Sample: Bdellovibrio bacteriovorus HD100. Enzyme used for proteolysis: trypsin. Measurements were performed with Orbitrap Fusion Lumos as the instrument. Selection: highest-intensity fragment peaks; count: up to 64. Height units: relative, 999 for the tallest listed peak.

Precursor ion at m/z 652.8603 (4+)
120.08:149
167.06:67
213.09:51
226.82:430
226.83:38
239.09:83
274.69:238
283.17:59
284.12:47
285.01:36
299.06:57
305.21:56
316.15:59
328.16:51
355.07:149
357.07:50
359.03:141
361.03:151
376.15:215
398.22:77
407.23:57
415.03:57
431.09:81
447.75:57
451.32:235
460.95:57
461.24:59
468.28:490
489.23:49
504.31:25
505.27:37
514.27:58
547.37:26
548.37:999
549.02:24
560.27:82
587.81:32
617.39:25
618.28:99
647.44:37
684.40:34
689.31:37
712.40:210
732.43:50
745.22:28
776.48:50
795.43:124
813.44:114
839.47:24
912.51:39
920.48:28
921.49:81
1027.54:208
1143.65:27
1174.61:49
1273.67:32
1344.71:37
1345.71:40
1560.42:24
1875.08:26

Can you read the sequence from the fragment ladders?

Precursor record: m/z 652.8603 | charge 4+ | neutral mass 2607.412 Da.

y series, read from the C-terminus, beginning at water plus a proton (19.018):
y1 451.32: +432.30 = K(+304.21)
y2 548.37: +97.05 = P
y3 647.44: +99.07 = V
y4 776.48: +129.04 = E
Whole peptide (MH+) minus the last y ion: 1831.94 = a gap (residues unknown)

The b-ion series, read from the N-terminus, with a start of 1.007 (one proton):
b1 468.28: +467.27 = Y with the terminal +304.21
b3 712.40: +244.12 = a gap that fits F + P, or L/I + M (order open)
b4 813.44: +101.04 = T
b5 912.51: +99.07 = V
b6 1027.54: +115.03 = D
b7 1174.61: +147.07 = F
b8 1273.67: +99.06 = V
b9 1344.71: +71.04 = A

From b 1344.71, y 776.48 and the neutral mass: 488.24 = a gap (residues unknown)

These singly charged ions give only part of the sequence: [TMTpro]-Y{244.12}TVDFVA{488.24}EVPK[TMTpro].

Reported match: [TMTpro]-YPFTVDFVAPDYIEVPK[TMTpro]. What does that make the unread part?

PF accounts for the 244.12 gap (calc. 244.121).
PDYI accounts for the 488.24 gap (calc. 488.227).
Whole peptide: calculated 2607.412 Da, measured 2607.412.

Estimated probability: 99%
Identified fragments: 451.32 (y1 +K[TMTpro]); 548.37 (y2 +P); 274.69 (y2 2+); 647.44 (y3 +V); 776.48 (y4 +E); 468.28 (b1 +[TMTpro]-Y); 712.40 (b3 +PF); 813.44 (b4 +T); 912.51 (b5 +V); 1027.54 (b6 +D); 1174.61 (b7 +F); 1273.67 (b8 +V); 1344.71 (b9 +A); 795.43 (b4-H2O); 684.40 (a3); 213.09 (PD internal); 284.12 (APD internal); 316.15 (TVD internal); 376.15 (PDY internal); 461.24 (VDFV internal); 489.23 (PDYI internal); 505.27 (YIEV internal); 560.27 (PFTVD internal); 618.28 (PDYIE internal); 120.08 (imm F); 305.21 (tag ion); 1345.71 (b9 isotope)